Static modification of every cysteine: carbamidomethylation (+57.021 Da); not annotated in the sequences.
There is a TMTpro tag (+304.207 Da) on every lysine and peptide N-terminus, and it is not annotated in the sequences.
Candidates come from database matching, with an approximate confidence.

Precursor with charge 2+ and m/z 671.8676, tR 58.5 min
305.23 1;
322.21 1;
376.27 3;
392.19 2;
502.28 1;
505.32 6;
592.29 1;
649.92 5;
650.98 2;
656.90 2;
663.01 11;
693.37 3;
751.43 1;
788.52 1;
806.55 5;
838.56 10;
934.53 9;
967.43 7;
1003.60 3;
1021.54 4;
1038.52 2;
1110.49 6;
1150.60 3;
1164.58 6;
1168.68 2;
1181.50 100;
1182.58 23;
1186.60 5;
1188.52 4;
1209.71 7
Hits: {"AESTLQSFR": "99%"}
Modified residues: only the fixed ones
Formula: C52[13C]7H96N14[15N]2O19
Calculated mass: 1341.7213 Da
Explained intensity: 31%
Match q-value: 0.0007
Precursor neutral mass: 1341.721 Da
Cleavage: one end was not made by the enzyme
Stretches of unproven order: none
Fragment annotation:
305.23: y2-NH3
322.21: y2
376.27: b1
392.19: y3-NH3
505.32: b2
592.29: b3
663.01: p-H2O 2+
693.37: b4
751.43: y6
788.52: b5-H2O
806.55: b5
838.56: y7
934.53: b6
967.43: y8
1003.60: b7-H2O
1021.54: b7
1150.60: b8-H2O
1168.68: b8

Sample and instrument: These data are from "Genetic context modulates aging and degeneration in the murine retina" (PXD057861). In terms of species, the sample is from Mus musculus. Conditions of this sample: material: retina; mixed conditions: nine mouse strains at 4, 12 and 18 months, both sexes, plus pooled carrier channel. Digestion was done with trypsin. Data were collected with CID fragmentation on Orbitrap Eclipse. Fragments were measured at unit resolution, so match them within 0.5 m/z.